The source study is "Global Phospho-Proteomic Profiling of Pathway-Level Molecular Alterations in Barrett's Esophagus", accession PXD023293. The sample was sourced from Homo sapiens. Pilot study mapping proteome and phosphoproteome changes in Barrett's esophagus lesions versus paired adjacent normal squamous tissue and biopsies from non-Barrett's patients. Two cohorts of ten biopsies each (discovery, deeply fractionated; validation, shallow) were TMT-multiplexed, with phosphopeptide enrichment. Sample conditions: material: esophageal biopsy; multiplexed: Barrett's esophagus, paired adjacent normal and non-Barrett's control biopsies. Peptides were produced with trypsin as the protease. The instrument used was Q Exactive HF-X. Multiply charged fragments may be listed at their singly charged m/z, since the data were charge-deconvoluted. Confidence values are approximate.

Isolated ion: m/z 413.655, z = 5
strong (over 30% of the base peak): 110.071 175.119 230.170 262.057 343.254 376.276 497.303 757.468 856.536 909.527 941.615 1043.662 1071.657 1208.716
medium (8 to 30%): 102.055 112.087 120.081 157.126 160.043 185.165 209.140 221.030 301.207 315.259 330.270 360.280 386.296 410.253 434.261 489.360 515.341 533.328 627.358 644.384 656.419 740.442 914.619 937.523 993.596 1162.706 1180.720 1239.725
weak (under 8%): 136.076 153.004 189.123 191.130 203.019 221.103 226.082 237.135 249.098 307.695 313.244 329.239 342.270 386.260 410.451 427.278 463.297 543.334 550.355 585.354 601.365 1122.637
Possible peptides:
1. (+229.16)-LQNK(+229.16)EHVIEALRR: very strong, 99%
PTMs: a TMT 6/10/11-plex tag on the N-terminus and a TMT 6/10/11-plex tag on K4 | Elemental formula: C85[13C]8H160N26[15N]2O24 | Theoretical neutral mass: 2063.2369 Da | Intensity explained: 61% | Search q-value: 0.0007 | Protein match: Large ribosomal subunit protein uL16 (RPL10, P27635) | Location: 142-154 | Organism: Homo sapiens | Order not shown by the fragments: Q2-N3, A10-R12
Peaks accounted for: 175.119: y1 | 515.341: y4 | 644.384: y5 | 757.468: y6 | 856.536: y7 | 993.596: y8 | 497.303: y8 2+ | 1122.637: y9 | 343.254: b1 | 585.354: b3 | 1071.657: b5 | 1208.716: b6 | 427.278: y3-NH3 | 627.358: y5-NH3 | 463.297: b4-NH3 2+ | 315.259: a1 | 1043.662: a5 | 1180.720: a6 | 410.253: precursor-NH3 5+ | 209.140: internal-HV-CO | 237.135: internal-HV | 102.055: E immonium | 110.071: H immonium | 112.087: R-NH3 immonium | 230.170: intact tag | 410.451: precursor-NH3 5+ M+1